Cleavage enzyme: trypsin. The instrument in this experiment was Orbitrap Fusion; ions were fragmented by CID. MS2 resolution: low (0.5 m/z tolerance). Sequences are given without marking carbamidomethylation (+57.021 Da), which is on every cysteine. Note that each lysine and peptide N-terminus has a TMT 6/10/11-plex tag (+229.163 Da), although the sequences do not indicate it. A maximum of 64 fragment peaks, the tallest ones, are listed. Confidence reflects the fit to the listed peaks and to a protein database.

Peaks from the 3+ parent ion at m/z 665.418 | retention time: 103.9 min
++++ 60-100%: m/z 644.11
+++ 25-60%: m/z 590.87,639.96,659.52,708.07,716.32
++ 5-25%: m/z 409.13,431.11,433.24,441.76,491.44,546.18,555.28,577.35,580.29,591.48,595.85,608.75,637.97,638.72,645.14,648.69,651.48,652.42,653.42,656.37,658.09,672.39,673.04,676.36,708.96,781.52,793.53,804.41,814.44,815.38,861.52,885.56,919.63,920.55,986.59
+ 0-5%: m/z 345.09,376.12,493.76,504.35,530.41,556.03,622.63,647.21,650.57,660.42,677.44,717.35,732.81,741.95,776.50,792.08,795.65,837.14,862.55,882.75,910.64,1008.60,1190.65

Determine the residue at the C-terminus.
Residue: lysine (K).

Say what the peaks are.
376.12: y1 +K
433.24: y2 +G
580.29: y3 +F
651.48: y4 +A
814.44: y5 +Y
885.56: y6 +A
882.75: b4
441.76: b4²⁺
491.44: b5²⁺ +V
555.28: b6²⁺ +Q
590.87: b7²⁺ +A
672.39: b8²⁺ +Y
708.07: b9²⁺ +A
781.52: b10²⁺ +F
659.52: parent-H2O³⁺
652.42: y4 iso1
815.38: y5 iso1

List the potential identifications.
{"KVPVVQAYAFGK": "almost certain, 99%"}

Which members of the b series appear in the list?
b4, b5, b6, b7, b8, b9 and b10.

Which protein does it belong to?
5'-nucleotidase (NT5E, P21589), residues 274 to 285.